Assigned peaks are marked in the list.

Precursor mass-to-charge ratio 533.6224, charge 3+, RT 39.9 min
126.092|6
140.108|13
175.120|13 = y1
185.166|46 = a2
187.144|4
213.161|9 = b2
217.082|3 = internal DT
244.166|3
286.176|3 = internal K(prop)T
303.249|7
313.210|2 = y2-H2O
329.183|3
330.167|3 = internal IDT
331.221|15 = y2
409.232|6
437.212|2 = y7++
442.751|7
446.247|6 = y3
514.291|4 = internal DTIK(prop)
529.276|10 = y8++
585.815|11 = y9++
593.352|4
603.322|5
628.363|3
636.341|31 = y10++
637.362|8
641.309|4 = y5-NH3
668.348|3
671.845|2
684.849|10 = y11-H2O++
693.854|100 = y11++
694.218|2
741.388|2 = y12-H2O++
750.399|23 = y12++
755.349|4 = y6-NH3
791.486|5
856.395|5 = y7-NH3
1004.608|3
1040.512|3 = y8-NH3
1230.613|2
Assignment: VIDTIK(prop)TNPDDRR (0.90)
Modifications: propionylation on K6
Molecular formula: C67H115N21O24
Calculated mass: 1597.8424 Da
Mass error: +1.9 ppm
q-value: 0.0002
Protein match: Thymidylate synthase (TYMS, P04818)
Protein positions: 164-176
Protein's organism: Homo sapiens
Residues whose order the peaks leave open: T7-D10

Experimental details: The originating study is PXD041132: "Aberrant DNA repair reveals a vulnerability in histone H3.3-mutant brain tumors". Origin (species): Homo sapiens. Conditions of this sample: strain: U2OS; material: cells (histone gel bands from total extract). The protease used was trypsin. Fragmentation by HCD; spectra measured on Q Exactive HF.